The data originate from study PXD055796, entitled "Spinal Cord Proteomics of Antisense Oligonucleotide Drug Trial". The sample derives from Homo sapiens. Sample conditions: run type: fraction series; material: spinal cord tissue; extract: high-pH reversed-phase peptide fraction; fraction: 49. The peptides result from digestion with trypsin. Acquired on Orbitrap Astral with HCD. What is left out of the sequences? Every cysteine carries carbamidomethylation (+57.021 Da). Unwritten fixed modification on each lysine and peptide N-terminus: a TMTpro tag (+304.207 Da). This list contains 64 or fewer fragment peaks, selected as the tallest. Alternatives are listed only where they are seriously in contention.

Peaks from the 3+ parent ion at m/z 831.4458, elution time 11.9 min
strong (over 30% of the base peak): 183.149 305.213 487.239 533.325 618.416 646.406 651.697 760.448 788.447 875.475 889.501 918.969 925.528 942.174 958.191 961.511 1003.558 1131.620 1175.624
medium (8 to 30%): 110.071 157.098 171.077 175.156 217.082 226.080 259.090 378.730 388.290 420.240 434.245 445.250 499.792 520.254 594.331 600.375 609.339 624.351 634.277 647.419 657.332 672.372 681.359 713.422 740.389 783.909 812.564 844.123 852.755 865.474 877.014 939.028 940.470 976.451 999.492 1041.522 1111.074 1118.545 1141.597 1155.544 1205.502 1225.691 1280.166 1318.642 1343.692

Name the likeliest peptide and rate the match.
{"DLLNELESPKEEPIEE": "99%"}

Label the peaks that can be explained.
y4 487.239 | y9^2 681.359 | b1 420.240 | b2 533.325 | b3 646.406 | b4 760.448 | b5 889.501 | b7 1131.620 | b11^2 939.028 | b12^2 1003.558 | y2-H2O 259.090 | y9-H2O 1343.692 | a3 618.416 | internal-PKEE 788.447 | intact tag 305.213

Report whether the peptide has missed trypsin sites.
Total missed: 1 (after K10).

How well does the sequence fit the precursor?
Since the calculated m/z is 831.4470, the error works out to -1.4 ppm.

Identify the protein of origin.
WD repeat-containing protein 11 (WDR11, Q9BZH6), residues 1209 to 1224.